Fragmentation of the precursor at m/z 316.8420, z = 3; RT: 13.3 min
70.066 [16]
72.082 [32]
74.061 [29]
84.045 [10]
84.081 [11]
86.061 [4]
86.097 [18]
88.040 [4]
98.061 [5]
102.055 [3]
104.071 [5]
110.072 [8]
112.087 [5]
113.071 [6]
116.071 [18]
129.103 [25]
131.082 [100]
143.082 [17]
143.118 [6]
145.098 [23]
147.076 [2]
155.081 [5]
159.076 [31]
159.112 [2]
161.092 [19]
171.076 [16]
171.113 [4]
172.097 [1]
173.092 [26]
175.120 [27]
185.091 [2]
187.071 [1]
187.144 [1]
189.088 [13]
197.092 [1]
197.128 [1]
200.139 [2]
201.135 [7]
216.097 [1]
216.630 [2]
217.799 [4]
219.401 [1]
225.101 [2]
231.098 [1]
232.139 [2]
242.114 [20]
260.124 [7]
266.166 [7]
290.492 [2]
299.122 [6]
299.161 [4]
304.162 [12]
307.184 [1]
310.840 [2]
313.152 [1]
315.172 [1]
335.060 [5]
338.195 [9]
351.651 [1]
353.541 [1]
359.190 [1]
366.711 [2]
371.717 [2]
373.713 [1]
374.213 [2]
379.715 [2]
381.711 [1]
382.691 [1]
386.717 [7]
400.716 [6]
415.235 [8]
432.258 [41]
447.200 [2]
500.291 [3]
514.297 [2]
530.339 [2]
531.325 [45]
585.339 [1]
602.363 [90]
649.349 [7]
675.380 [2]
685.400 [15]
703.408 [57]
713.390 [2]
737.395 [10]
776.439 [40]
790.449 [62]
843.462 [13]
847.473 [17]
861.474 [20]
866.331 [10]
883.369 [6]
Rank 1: SASTAVKER
Chance of being right: 99%
Modifications: none
Elemental formula: C38H69N13O15
Explained intensity: 71%
Bond coverage: 8 of 8
Neutral mass: 947.504 Da
Order taken from the database: none
Annotated peaks: {"y1": 175.120, "y2": 304.162, "y3": 432.258, "y3^2": 216.630, "y4": 531.325, "y4^2": 266.166, "y5": 602.363, "y6": 703.408, "y7": 790.449, "y8": 861.474, "b2": 159.076, "y3-NH3": 415.235, "y4-NH3": 514.297, "y5-NH3": 585.339, "y6-H2O": 685.400, "y7-H2O^2": 386.717, "y8-H2O": 843.462, "a2": 131.082, "precursor-H2O^3": 310.840, "internal AV-CO": 143.118, "internal TA-CO": 145.098, "internal TA-H2O": 155.081, "internal ST-CO": 161.092, "internal ST-H2O": 171.076, "internal AV": 171.113, "internal TA": 173.092, "internal ST": 189.088, "internal AST-H2O": 242.114, "internal AST": 260.124, "internal STAV": 359.190, "immonium V": 72.082, "immonium T": 74.061, "immonium E-H2O": 84.045, "immonium K-NH3": 84.081, "immonium E": 102.055, "immonium R-NH3": 112.087}

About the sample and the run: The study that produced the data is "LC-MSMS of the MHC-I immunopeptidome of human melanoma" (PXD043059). The sample derives from Homo sapiens. Conditions of this sample: extract: MHC class I immunoprecipitated peptides. Enzyme field: none; sample not digested. Acquisition instrument: orbitrap.